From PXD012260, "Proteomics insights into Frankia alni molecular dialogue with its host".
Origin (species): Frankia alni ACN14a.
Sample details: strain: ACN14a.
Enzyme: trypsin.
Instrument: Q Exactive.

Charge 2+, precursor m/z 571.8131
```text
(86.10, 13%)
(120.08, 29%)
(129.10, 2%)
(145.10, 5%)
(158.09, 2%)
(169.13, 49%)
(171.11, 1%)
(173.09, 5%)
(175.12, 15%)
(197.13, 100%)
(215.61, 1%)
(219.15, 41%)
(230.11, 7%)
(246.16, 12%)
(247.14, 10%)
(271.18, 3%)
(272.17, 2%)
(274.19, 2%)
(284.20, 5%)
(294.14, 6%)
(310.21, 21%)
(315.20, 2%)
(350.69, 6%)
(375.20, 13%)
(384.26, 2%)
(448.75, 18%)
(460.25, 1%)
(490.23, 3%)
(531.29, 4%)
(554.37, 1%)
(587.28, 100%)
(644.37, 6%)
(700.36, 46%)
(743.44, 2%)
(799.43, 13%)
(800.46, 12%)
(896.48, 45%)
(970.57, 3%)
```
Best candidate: FVPVIPDEAR [99%]
Mods: none
Molecular formula: C53H83N13O15
Monoisotopic mass: 1141.6132 Da
Precursor error: -1.3 ppm
Backbone bonds with an ion: 8 of 9
Protein: Pyruvate dehydrogenase E1 component (aceE, Q0RFQ0)
Neutral mass: 1141.612 Da
Annotated peaks: 86.10 -> imm(L/I), 120.08 -> imm(F), 158.09 -> y1-NH3, 169.13 -> internal VP-CO, 175.12 -> y1, 197.13 -> internal VP, 219.15 -> a2, 246.16 -> y2, 247.14 -> b2, 294.14 -> y5^2, 310.21 -> internal PVI, 350.69 -> y6^2, 375.20 -> y3, 448.75 -> y8^2, 490.23 -> y4, 587.28 -> y5, 700.36 -> y6, 799.43 -> y7, 896.48 -> y8